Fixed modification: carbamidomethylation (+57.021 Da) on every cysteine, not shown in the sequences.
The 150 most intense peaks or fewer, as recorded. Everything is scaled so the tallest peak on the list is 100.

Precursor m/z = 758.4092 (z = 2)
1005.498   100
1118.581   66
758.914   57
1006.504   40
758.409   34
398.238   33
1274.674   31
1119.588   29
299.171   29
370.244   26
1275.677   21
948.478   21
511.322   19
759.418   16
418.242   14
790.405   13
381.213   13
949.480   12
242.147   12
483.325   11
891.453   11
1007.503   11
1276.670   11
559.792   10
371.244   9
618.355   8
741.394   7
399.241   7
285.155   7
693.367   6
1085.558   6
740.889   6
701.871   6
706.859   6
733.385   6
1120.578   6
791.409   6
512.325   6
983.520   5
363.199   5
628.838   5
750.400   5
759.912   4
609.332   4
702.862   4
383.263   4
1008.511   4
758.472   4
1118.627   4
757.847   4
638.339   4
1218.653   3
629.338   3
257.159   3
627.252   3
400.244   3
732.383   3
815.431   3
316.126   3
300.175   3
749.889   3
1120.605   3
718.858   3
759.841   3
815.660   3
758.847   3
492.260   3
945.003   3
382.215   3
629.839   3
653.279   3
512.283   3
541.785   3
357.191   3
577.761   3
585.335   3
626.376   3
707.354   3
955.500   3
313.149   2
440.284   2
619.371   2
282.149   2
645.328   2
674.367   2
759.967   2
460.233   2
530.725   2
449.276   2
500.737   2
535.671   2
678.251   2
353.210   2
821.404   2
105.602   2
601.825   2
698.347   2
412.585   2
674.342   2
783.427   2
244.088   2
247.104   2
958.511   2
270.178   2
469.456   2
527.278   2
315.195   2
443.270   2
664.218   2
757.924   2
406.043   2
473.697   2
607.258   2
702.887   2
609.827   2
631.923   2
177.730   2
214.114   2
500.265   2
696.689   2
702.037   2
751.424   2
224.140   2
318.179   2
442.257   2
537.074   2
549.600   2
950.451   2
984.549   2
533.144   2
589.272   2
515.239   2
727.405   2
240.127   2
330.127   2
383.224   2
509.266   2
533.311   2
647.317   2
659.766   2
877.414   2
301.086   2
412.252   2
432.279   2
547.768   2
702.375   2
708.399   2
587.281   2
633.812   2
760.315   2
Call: LQGVLGGTGDSLGVSR
Posterior probability: 0.99
Formula: C63H110N20O23; Monoisotopic mass: 1514.8053 Da; Intensity explained: 73%; Bonds covered: 11 of 15; Neutral mass: 1514.804 Da
Peak assignments:
y11	1005.498
y12	1118.581
precursor++ isotope	758.914
y11 isotope	1006.504
precursor++	758.409
b4	398.238
y14	1274.674
y12 isotope	1119.588
b3	299.171
a4	370.244
y14 isotope	1275.677
y10	948.478
b5	511.322
precursor++ 2nd isotope	759.418
y4	418.242
y8	790.405
b4-NH3	381.213
y10 isotope	949.480
b2	242.147
a5	483.325
y9	891.453
y11 2nd isotope	1007.503
y14 2nd isotope	1276.670
y12++	559.792
a4 isotope	371.244
y6	618.355
b4 isotope	399.241
int QGV	285.155
y15-NH3++	693.367
y15++	701.871
y7	733.385
y8 isotope	791.409
b5 isotope	512.325
y14-H2O++	628.838
y13++	609.332
y11 3rd isotope	1008.511
y14-H2O++ isotope	629.338
b4 2nd isotope	400.244
b3 isotope	300.175
precursor-NH3++	749.889
b4-NH3 isotope	382.215
y14-H2O++ 2nd isotope	629.839
b3-NH3	282.149
b9	783.427
b2-H2O	224.140
y15++ isotope	702.375
b8-H2O	708.399

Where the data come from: Taxonomy: Homo sapiens. Recorded for this sample: strain: FreeStyle 293-F; material: cells; treatment: biotinylated GCGR agonist; dose: 1 µM; time: 10 min. The digestion used trypsin.